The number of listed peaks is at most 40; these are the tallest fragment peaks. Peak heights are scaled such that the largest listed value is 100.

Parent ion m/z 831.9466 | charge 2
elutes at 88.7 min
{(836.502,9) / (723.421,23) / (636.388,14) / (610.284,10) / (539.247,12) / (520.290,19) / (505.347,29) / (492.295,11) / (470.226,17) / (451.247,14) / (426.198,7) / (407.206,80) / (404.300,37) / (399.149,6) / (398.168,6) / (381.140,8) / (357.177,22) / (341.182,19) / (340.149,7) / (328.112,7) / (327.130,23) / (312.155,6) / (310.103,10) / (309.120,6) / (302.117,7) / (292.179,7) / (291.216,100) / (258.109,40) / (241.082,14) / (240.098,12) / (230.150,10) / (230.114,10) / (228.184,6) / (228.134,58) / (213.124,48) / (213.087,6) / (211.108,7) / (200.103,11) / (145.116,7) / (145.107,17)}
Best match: (+42.01)-AVQESAAQLSMTLK(+144.10)
Certainty: 0.99
Formula: C68[13C]3H123N18[15N]O24S
Calculated mass: 1661.8780 Da
Intensity explained: 62%
Cleavages seen: 9 of 13
Protein: E3 ubiquitin-protein transferase MAEA (MAEA, Q7L5Y9)
Protein's organism: Homo sapiens
Neutral mass: 1661.879 Da
Stretches of unproven order: A1-V2, S5-Q8
Identified fragments: internal AQ = 200.10; b2 = 213.12; internal VQ = 228.13; internal SAA = 230.11; internal QE-H2O = 240.10; internal QE = 258.11; y1 = 291.22; b3 = 341.18; internal VQE = 357.18; y2 = 404.30; b4 = 470.23; y3 = 505.35; b5-H2O = 539.25; b6-H2O = 610.28; y4 = 636.39; y5 = 723.42; y6 = 836.50

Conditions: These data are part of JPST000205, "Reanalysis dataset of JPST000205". Species of origin: Homo sapiens. Recorded for this sample: strain: HCT116; material: cells; health: colorectal cancer; itraq mix: metastatic clone (116, 117) vs non-metastatic parent clone (114, 115). Cleaved with trypsin. Acquisition was done on LTQ Orbitrap Velos.